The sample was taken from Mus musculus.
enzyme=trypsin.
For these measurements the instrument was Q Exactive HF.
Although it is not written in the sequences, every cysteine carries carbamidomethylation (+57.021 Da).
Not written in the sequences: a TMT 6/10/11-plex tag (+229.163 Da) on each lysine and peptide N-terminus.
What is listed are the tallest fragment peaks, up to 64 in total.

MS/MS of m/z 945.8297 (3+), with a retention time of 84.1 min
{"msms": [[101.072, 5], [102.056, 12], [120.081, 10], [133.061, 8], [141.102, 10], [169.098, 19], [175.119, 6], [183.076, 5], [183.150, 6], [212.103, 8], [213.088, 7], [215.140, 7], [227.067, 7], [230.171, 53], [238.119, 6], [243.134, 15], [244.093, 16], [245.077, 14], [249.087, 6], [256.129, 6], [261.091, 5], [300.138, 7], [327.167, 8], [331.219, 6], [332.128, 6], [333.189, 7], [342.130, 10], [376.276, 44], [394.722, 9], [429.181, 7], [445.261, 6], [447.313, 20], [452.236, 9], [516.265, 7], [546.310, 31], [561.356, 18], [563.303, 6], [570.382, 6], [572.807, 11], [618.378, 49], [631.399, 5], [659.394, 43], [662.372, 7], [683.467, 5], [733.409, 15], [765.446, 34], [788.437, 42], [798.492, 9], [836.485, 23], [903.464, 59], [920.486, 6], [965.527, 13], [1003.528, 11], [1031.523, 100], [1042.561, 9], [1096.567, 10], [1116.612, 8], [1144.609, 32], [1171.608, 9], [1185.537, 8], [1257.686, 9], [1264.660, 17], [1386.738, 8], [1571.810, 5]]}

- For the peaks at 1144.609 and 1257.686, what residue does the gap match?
  The spacing of 113.077 matches leucine or isoleucine (L/I), whose residue mass is 113.084.

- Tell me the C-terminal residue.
  Lysine, symbol K.

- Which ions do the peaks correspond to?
  m/z 376.276: y1 +K
m/z 447.313: y2 +A
m/z 561.356: y3 +N
m/z 618.378: y4 +G
m/z 765.446: y5 +F
m/z 836.485: y6 +A
m/z 965.527: y7 +E
m/z 1096.567: y8 +M
m/z 1264.660: y10 +PA
m/z 331.219: b1 +T
m/z 445.261: b3 +GG
m/z 546.310: b4 +T
m/z 659.394: b5 +L
m/z 788.437: b6 +E
m/z 903.464: b7 +D
m/z 1031.523: b8 +Q
m/z 1144.609: b9 +I
m/z 1257.686: b10 +I
m/z 1386.738: b11 +E
m/z 1571.810: b13 +AN
m/z 631.399: a5
m/z 1003.528: a8
m/z 1116.612: a9
m/z 141.102: int(PA-CO)
m/z 169.098: int(PA)
m/z 212.103: int(NP)
m/z 215.140: int(TL)
m/z 227.067: int(ED-H2O)
m/z 243.134: int(LE)
m/z 244.093: int(DQ)
m/z 245.077: int(ED)
m/z 261.091: int(ME)
m/z 300.138: int(PAM)
m/z 332.128: int(AME)
m/z 429.181: int(PAME)
m/z 101.072: imm Q
m/z 102.056: imm E
m/z 120.081: imm F
m/z 230.171: tag ion

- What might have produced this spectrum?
  1) TGGTLEDQIIEANPAMEAFGNAK [confident, 99%]

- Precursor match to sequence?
  m/z (calc) = 945.8248; error = +5.2 ppm.

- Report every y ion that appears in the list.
  y1, y2, y3, y4, y5, y6, y7, y8 and y10.

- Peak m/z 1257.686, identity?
  The identity of the m/z 1257.686 peak is b10: the first 10 residues (TGGTLEDQII), charge 1+.